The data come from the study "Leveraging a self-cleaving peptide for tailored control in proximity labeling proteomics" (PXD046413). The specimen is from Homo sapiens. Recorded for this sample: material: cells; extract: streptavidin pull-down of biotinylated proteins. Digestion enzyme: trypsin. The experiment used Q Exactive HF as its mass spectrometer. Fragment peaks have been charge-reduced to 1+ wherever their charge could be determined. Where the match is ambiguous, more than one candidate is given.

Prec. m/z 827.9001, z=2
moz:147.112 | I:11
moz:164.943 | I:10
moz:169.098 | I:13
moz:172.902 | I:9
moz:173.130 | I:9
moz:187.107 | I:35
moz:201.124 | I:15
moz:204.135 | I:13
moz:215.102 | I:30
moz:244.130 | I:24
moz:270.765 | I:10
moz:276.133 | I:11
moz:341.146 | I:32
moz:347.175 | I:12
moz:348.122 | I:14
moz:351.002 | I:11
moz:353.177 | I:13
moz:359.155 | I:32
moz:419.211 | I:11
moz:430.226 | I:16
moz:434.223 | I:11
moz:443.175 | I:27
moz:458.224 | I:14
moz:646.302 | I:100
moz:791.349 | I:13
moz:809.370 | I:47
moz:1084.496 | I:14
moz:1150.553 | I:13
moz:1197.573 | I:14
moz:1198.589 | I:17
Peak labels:
147.112 y1
187.107 a2
204.135 y2
215.102 b2
244.130 int VSG
276.133 int FQ
341.146 b4-H2O
359.155 b4
430.226 a5
434.223 y4
443.175 int PDTE
458.224 b5
646.302 y6
791.349 y7-H2O
809.370 y7
1084.496 y9
1197.573 y10
First choice: DVSGVLFQYPDTEGK
Estimated confidence: very strong, 99%
Elemental formula: C74H111N17O26
Error: -1.8 ppm
Matched intensity: 74%
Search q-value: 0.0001
Organism: Homo sapiens
Residues whose order the peaks leave open: D1-V2, S3-G4, F7-Q8, P10-D11, T12-E13